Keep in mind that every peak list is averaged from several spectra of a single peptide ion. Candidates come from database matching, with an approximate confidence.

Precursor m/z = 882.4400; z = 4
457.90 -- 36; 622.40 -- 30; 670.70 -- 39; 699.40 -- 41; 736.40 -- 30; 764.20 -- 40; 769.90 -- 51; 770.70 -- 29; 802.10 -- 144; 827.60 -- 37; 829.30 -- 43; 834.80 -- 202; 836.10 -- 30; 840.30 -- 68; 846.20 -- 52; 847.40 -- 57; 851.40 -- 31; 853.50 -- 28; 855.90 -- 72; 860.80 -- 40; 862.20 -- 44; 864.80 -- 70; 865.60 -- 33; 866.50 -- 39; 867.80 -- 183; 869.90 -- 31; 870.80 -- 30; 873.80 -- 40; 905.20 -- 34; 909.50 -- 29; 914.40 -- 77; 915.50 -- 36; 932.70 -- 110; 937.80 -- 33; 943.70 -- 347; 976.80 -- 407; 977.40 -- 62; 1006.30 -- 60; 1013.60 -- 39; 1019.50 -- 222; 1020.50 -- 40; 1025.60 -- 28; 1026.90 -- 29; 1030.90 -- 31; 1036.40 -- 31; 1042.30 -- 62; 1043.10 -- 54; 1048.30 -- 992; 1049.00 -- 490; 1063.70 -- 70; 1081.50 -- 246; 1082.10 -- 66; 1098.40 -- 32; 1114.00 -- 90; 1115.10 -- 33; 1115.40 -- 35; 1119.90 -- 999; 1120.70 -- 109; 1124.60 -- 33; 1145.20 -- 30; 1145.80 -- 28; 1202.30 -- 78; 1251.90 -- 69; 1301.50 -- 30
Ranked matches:
- GIDVSQVNLVVNYDM[Oxidation]PLDQAGRPDPQTYLHR 99%
Explained intensity: 63% | Taxon: Schizosaccharomyces pombe
Peak annotations: b7 = 699.40 | y20^3 = 802.10 | y21^3 = 834.80 | y22^3 = 867.80 | b9-NH3 = 909.50 | y7 = 914.40 | y7 M+1 = 915.50 | y16^2 = 932.70 | y24^3 = 943.70 | y25^3 = 976.80 | y26^3 = 1019.50 | b10 = 1025.60 | y27^3 = 1048.30 | y18^2 = 1063.70 | y28^3 = 1081.50 | y29^3 = 1119.90 | b11 = 1124.60 | y19^2 = 1145.20 | y20^2 = 1202.30

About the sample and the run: The sample was taken from Schizosaccharomyces pombe. Spectra were acquired by CID fragmentation. Low-resolution MS/MS; allow 0.5 m/z on fragment masses.